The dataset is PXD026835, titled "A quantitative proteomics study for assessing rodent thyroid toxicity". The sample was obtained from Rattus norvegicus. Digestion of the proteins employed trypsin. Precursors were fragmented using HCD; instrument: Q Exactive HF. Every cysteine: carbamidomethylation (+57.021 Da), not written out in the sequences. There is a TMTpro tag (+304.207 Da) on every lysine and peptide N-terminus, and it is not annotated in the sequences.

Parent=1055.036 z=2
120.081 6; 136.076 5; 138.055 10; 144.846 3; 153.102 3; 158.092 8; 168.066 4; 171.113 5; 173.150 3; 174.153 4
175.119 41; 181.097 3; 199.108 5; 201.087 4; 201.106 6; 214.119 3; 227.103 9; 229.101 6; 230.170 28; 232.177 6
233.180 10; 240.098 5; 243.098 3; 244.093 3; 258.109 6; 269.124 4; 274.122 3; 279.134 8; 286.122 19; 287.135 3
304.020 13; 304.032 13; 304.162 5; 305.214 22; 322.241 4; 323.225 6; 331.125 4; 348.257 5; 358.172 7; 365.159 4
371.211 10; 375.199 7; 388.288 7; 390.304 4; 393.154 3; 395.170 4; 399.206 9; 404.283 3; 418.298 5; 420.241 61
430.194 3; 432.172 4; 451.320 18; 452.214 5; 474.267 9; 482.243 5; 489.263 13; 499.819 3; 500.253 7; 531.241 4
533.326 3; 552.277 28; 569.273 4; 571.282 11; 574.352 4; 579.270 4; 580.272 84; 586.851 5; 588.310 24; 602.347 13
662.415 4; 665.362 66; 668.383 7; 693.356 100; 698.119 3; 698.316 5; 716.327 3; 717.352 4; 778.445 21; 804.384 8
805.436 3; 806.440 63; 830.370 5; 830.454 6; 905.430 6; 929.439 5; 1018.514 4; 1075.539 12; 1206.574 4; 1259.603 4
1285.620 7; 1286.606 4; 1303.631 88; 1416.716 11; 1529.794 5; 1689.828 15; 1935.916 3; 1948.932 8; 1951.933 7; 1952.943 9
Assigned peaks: y(1) at 175.119 | y(2) at 304.162 | y(3) at 375.199 | y(4) at 474.267 | y(5) at 588.310 | y(6) at 717.352 | y(7) at 804.384 | y(8) at 905.430 | y(9) at 1018.514 | y(10) at 1075.539 | y(11) at 1206.574 | y(12) at 1303.631 | y(13) at 1416.716 | y(14) at 1529.794 | y(15) at 1689.828 | b(1) at 420.241 | b(2) at 580.272 | b(3) at 693.356 | b(4) at 806.440 | y(1)-NH3 at 158.092 | y(2)-NH3 at 287.135 | y(3)-NH3 at 358.172 | y(5)-NH3 at 571.282 | y(12)-H2O at 1285.620 | y(12)-NH3 at 1286.606 | a(2) at 552.277 | a(3) at 665.362 | a(4) at 778.445 | internal-GI at 171.113 | internal-AE at 201.087 | internal-PM-CO at 201.106 | internal-NV at 214.119 | internal-PM at 229.101 | internal-EN at 244.093 | internal-CL at 274.122 | internal-PMG at 286.122 | internal-SEN at 331.125 | internal-IPMG at 399.206 | internal-SENV at 430.194 | internal-TSEN at 432.172 | internal-PMGIT at 500.253 | whole tag at 305.214
Top candidate: DCLIPMGITSENVAER
Certainty: near certain
PTMs: only the fixed ones
Theoretical neutral mass: 2108.0567 Da
Intensity explained: 69%
Bond coverage: 15 of 15
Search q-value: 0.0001
Measured neutral mass: 2108.057 Da